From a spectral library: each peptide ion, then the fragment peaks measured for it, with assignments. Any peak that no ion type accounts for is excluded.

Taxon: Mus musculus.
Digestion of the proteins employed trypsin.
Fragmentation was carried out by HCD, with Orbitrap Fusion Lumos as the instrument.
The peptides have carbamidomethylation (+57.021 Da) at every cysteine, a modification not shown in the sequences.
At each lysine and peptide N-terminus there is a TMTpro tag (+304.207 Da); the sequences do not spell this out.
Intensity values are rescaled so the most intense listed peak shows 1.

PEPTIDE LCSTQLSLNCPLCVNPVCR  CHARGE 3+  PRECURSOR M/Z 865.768
> 1114.549   1.00 "y9"
> 894.468   0.49 "b5"
> 904.414   0.36 "y7"
> 531.272   0.36 "y4"
> 645.315   0.33 "y5"
> 418.299   0.26 "b1"
> 766.407   0.24 "b4"
> 1007.551   0.23 "b6"
> 1274.582   0.21 "y10"
> 578.331   0.21 "b2"
> 744.385   0.20 "y6"
> 1388.625   0.20 "y11"
> 665.364   0.19 "b3"
> 1094.582   0.17 "b7"
> 371.174   0.15 "CPL internal"
> 1076.574   0.14 "b7-H2O"
> 1017.497   0.14 "y8"
> 175.119   0.14 "y1"
> 514.244   0.10 "y4-NH3"
> 211.144   0.09 "PL internal"
> 876.455   0.08 "b5-H2O"
> 335.150   0.08 "y2"
> 748.399   0.08 "b4-H2O"
> 305.215   0.08 "tag ion"
> 183.149   0.08 "PL-CO internal"
> 318.123   0.07 "y2-NH3"
> 647.352   0.07 "b3-H2O"
> 201.123   0.07 "LS internal"
> 628.288   0.06 "y5-NH3"
> 1321.705   0.06 "b9"
> 275.081   0.06 "NC internal"
> 1588.743   0.06 "y13"
> 311.172   0.06 "VNP internal"
> 1097.528   0.06 "y9-NH3"
> 1189.660   0.06 "b8-H2O"
> 557.780   0.05 "y9^2"
> 550.341   0.05 "a2"
How sure: almost certain, 99%

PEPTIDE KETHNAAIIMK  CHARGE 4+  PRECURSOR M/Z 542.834
> 406.908   1.00 "b5^3"
> 430.587   0.95 "b6^3"
> 451.320   0.50 "y1"
> 582.361   0.49 "y2"
> 454.266   0.44 "b7^3"
> 695.446   0.28 "y3"
> 680.895   0.24 "b7^2"
> 552.837   0.24 "b4^2"
> 368.894   0.22 "b4^3"
> 484.307   0.20 "b3^2"
> 645.377   0.16 "b6^2"
> 110.071   0.16 "immonium H"
> 609.858   0.08 "b5^2"
> 433.784   0.08 "b2^2"
> 808.529   0.07 "y4"
> 305.215   0.07 "tag ion"
> 737.436   0.07 "b8^2"
> 102.055   0.06 "immonium E"
How sure: almost certain, 99%

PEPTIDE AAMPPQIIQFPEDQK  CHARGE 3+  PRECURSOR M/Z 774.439
> 578.330   1.00 "b3"
> 920.503   0.55 "y5"
> 900.493   0.40 "b6"
> 323.172   0.37 "PPQ internal"
> 451.320   0.36 "y1"
> 447.289   0.19 "b2"
> 305.215   0.16 "tag ion"
> 677.398   0.14 "PPQIIQ internal"
> 579.380   0.14 "y2"
> 1067.576   0.11 "y6"
> 460.755   0.10 "y5^2"
> 694.407   0.07 "y3"
> 436.255   0.06 "PPQI internal"
> 120.081   0.05 "immonium F"
How sure: highly likely, 90%

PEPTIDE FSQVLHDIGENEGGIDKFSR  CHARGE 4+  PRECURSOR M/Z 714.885
> 766.443   1.00 "b4"
> 667.374   0.98 "b3"
> 566.310   0.98 "b7^2"
> 920.973   0.91 "y14^2"
> 879.527   0.91 "b5"
> 806.917   0.78 "y12^2"
> 110.071   0.74 "immonium H"
> 863.459   0.74 "y13^2"
> 989.504   0.55 "y15^2"
> 253.094   0.34 "HD internal"
> 660.003   0.31 "y15^3"
> 421.265   0.30 "y4^2"
> 305.214   0.26 "tag ion"
> 508.799   0.24 "b6^2"
> 366.177   0.24 "LHD internal"
> 452.284   0.21 "b1"
> 592.343   0.19 "y8^2"
> 175.119   0.17 "y1"
> 539.317   0.17 "b2"
> 120.081   0.17 "immonium F"
> 622.851   0.16 "b8^2"
> 738.449   0.14 "a4"
> 841.522   0.14 "y4"
> 778.406   0.13 "y11^2"
> 656.865   0.13 "y9^2"
> 1046.047   0.13 "y16^2"
> 912.465   0.12 "y14-NH3^2"
> 251.150   0.11 "LH internal"
> 980.995   0.08 "y15-NH3^2"
> 649.361   0.08 "b3-H2O"
> 639.378   0.08 "a3"
> 911.959   0.08 "y14-H2O^2"
> 1131.620   0.08 "b7"
How sure: almost certain, 99%